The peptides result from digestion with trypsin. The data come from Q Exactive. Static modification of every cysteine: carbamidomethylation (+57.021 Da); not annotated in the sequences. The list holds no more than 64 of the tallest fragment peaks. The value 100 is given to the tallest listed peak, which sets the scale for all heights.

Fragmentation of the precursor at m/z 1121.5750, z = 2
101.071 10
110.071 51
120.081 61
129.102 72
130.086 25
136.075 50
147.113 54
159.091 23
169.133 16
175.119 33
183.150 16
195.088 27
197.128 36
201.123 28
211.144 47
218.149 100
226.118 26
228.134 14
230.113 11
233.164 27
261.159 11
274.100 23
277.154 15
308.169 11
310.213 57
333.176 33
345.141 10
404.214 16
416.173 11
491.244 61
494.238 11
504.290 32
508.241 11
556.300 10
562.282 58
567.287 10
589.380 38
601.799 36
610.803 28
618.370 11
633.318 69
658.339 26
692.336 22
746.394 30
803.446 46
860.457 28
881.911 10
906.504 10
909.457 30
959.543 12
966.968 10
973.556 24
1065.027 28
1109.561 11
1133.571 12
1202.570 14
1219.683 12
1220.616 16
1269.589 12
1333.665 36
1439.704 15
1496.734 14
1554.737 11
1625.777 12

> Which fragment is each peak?
y1 +K: 147.11
y2 +A: 218.15
y3 +D: 333.18
y4 +A: 404.21
y5 +S: 491.24
y6 +A: 562.28
y7 +A: 633.32
y8 +L: 746.39
y9 +Y: 909.46
y12 +CSI: 1269.59
y14 +GL: 1439.70
y15 +D: 1554.74
y16 +A: 1625.78
y17²⁺ +H: 881.91
y19²⁺ +LG: 966.97
y21²⁺ +PV: 1065.03
b2 +IP: 211.14
b3 +V: 310.21
b8: 803.45
b9 +G: 860.46
b10 +L: 973.56
b11 +C: 1133.57
b11²⁺: 567.29
b12 +S: 1220.62
b12²⁺: 610.80
b14 +IY: 1496.73
y1-H2O: 129.10
y1-NH3: 130.09
y2-NH3: 201.12
b12-H2O²⁺: 601.80
b13-H2O²⁺: 658.34
a2: 183.15
PV-CO internal: 169.13
GH internal: 195.09
PV internal: 197.13
AAS internal: 230.11
SAD internal: 274.10
IY internal: 277.15
LGH internal: 308.17
ASAD internal: 345.14
PVLGH internal: 504.29
immonium H: 110.07
immonium Y: 136.08

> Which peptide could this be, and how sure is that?
IPVLGHADGLCSIYLAASADAK
Certainty: secure

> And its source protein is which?
glutamate-5-semialdehyde dehydrogenase (pro-3, Q1K6U2), residues 224 to 245.

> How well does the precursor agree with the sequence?
Calc. m/z 1121.5805, error -4.9 ppm.

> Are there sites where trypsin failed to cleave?
Zero missed sites.

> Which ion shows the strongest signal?
For m/z 218.149, the assignment is y2: the last 2 residues (AK), charge 1+.